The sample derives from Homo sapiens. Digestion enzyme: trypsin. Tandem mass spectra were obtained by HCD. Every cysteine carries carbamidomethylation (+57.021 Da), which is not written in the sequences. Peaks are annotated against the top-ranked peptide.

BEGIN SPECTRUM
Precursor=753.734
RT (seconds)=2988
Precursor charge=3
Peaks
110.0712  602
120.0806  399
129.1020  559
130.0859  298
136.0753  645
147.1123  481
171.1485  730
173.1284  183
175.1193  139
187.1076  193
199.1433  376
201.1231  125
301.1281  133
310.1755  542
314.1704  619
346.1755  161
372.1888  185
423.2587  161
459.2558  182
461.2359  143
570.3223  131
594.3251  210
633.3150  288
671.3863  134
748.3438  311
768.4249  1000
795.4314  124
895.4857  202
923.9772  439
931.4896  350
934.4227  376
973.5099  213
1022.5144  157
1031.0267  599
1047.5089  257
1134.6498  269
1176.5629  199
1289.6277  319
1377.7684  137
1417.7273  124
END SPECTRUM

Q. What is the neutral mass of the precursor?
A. Neutral mass = 3 × (m/z − 1.00728) = 2258.180 Da.

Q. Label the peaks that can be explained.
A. y1 +K (147.11), y4 +GQE (461.24), y6 +TA (633.32), y7 +D (748.34), y8 +W (934.42), y9 +I (1047.51), y11 +LE (1289.63), y12 +K (1417.73), y17(2+) (923.98), y18(2+) +V (973.51), y19(2+) +D (1031.03), b2 +VV (199.14), b3 +D (314.17), y1-H2O (129.10), y1-NH3 (130.09), y19-NH3(2+) (1022.51), a2 (171.15), internal-SL-CO (173.13), internal-SL (201.12)

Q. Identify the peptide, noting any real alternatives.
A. VVDVGATSLKLEIWDTAGQEK
Match confidence: 0.99
Other contenders: nothing close

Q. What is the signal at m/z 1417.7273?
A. The annotation at m/z 1417.7273 is y12, which stands for the last 12 residues (KLEIWDTAGQEK), charge 1+.

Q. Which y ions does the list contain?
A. y1, y4, y6, y7, y8, y9, y11, y12, y17, y18 and y19.

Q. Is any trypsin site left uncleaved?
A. The chain stayed uncut after K10, which makes 1.